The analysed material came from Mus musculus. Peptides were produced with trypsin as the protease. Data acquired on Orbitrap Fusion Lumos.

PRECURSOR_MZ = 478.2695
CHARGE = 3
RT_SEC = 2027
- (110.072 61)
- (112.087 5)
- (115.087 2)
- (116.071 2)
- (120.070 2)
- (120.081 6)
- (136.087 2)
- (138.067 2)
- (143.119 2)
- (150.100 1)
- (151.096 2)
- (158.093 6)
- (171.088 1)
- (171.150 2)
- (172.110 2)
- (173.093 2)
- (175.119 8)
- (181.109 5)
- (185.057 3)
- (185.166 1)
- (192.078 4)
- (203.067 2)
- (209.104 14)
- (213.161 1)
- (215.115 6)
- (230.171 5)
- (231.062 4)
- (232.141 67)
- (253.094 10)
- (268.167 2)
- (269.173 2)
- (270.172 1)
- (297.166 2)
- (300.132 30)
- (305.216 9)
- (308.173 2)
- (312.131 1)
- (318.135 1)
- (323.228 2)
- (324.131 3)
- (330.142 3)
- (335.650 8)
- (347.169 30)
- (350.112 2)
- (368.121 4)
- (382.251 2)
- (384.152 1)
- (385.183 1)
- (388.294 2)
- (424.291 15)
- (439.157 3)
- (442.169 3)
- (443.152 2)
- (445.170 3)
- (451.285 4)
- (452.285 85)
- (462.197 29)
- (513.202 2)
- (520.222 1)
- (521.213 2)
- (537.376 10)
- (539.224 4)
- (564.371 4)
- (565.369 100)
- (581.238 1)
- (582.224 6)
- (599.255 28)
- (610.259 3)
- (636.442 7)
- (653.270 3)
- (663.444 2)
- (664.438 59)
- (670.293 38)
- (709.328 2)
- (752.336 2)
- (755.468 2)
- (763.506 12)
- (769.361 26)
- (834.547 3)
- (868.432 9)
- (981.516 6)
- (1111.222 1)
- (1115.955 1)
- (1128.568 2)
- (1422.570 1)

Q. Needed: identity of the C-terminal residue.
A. Arginine, i.e. R.

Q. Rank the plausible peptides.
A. [+304.2071]-FLVVAHDDGR (confidence 99%)

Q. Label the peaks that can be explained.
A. y1 at 175.119, y2 at 232.141, y3 at 347.169, y4 at 462.197, y5 at 599.255, y5^2+ at 300.132, y6 at 670.293, y6^2+ at 335.650, y7 at 769.361, y7^2+ at 385.183, y8 at 868.432, y9 at 981.516, b1 at 452.285, b2 at 565.369, b3 at 664.438, b4 at 763.506, b5 at 834.547, y1-NH3 at 158.093, y2-NH3 at 215.115, y3-NH3 at 330.142, y4-NH3 at 445.170, y5-NH3 at 582.224, y6-NH3 at 653.270, y7-NH3 at 752.336, a1 at 424.291, a2 at 537.376, a3 at 636.442, internal AH-CO at 181.109, internal LV-CO at 185.166, internal DD-CO at 203.067, internal AH at 209.104, internal LV at 213.161, internal DD at 231.062, internal HD at 253.094, internal VAH at 308.173, internal AHD at 324.131, internal HDD at 368.121, internal AHDD at 439.157, imm. H at 110.072, imm. R-NH3 at 112.087, imm. F at 120.081, tag ion at 305.216

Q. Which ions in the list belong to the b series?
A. b1, b2, b3, b4 and b5.

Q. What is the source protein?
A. Fascin (Fscn1, Q61553), residues 91 to 100.

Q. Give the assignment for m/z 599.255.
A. Identity of m/z 599.255: y5 - the last 5 residues (HDDGR), charge 1+.

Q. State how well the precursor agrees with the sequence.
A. Calculated m/z 478.2671 implies an error of +5.0 ppm.